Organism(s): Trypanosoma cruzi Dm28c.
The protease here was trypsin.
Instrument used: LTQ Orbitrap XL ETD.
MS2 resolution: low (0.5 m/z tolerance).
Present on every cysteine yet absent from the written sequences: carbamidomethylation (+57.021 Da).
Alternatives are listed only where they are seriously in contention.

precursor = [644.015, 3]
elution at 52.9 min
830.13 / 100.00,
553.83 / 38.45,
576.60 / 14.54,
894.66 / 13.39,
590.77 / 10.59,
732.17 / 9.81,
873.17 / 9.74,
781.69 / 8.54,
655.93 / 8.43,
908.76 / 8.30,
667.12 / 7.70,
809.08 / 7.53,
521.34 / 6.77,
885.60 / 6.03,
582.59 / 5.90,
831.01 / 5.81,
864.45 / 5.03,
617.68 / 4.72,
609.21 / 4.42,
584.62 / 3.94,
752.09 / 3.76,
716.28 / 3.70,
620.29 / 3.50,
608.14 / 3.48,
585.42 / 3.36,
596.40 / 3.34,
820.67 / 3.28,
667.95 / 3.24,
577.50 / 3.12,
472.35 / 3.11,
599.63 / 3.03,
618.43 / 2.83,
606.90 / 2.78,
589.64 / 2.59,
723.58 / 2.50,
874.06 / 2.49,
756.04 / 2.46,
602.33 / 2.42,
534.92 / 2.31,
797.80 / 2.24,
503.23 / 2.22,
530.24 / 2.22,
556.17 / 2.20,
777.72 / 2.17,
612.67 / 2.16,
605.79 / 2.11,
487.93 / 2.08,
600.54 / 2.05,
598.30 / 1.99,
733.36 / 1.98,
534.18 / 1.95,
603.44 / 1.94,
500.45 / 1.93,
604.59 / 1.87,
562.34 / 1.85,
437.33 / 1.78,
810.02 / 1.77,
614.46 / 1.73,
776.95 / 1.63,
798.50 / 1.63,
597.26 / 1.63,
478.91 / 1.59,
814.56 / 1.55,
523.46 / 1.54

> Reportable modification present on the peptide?
Yes, this peptide carries oxidation on M8.

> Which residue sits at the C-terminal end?
Arginine (R)

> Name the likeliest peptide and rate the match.
1) AAEPVEVM[+15.9949]LTLTQLDKR - confident

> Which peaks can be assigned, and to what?
y14(3+) at 553.83, y15-H2O(3+) at 590.77, y12(2+) at 732.17, y13(2+) at 781.69, y14(2+) at 830.13, y15(2+) at 894.66

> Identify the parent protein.
Cytoskeleton-associated protein CAP5.5 (TCDM_05540, V5DES7), residues 550 to 566.

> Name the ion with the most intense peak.
The ion observed at m/z 830.13 is y14(2+). It represents the last 14 residues (PVEVMLTLTQLDKR), charge 2+.

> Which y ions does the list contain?
y12, y13, y14 and y15.